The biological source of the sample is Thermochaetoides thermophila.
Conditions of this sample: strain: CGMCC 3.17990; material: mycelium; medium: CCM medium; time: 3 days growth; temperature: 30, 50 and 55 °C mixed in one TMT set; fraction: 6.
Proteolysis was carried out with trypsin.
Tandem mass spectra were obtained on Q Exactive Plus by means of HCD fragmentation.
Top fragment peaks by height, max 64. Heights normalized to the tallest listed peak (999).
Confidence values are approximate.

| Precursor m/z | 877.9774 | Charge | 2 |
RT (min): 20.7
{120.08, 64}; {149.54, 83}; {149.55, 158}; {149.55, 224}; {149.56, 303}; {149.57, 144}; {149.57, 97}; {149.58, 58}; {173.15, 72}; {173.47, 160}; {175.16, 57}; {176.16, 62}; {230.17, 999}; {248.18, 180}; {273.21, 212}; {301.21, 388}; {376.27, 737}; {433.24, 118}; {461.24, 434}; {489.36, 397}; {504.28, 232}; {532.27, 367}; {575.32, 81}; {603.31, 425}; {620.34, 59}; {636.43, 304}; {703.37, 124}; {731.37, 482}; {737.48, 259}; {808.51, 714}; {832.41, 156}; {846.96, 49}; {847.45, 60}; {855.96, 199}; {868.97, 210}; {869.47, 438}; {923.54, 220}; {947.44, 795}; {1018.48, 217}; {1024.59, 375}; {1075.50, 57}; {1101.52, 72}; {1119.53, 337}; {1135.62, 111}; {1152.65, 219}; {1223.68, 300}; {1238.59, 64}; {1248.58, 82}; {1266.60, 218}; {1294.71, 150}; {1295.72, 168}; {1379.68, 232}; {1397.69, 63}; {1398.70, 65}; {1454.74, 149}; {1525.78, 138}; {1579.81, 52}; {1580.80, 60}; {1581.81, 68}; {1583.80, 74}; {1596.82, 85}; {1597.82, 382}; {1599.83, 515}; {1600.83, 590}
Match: (tmt)-AC(cam)AAQTDATFLK(tmt)
P(correct): 0.99
Modified residues: a TMT 6/10/11-plex tag on the N-terminus, carbamidomethylation on C2 and a TMT 6/10/11-plex tag on K12
Molecular formula: C71[13C]8H129N17[15N]2O23S
Monoisotopic mass: 1753.9439 Da
Precursor mass error: -2.1 ppm
Intensity explained: 72%
Protein: 26S proteasome regulatory subunit 6A (CTHT_0034780, G0S6F9)
Position in protein: 256-267
Species: Chaetomium thermophilum
Observed mass: 1753.940 Da
Assignments:
230.17  cleaved tag
947.44  b(7)+
376.27  y(1)+
808.51  y(5)+
731.37  b(5)+
869.47  precursor-NH3++
461.24  b(2)+
603.31  b(4)+
489.36  y(2)+
301.21  b(1)+
1024.59  y(7)+
532.27  b(3)+
1119.53  b(9)+
636.43  y(3)+
1223.68  y(9)+
737.48  y(4)+
504.28  a(3)+
1379.68  b(11)+
923.54  y(6)+
1152.65  y(8)+
1266.60  b(10)+
1018.48  b(8)+
273.21  a(1)+
868.97  precursor-H2O++
1295.72  y(10)+ M+1
832.41  b(6)+
1294.71  y(10)+
1454.74  y(11)+
703.37  a(5)+
433.24  a(2)+
1135.62  y(8)-NH3+
1248.58  b(10)-H2O+
575.32  a(4)+
1101.52  b(9)-H2O+
120.08  Imm-F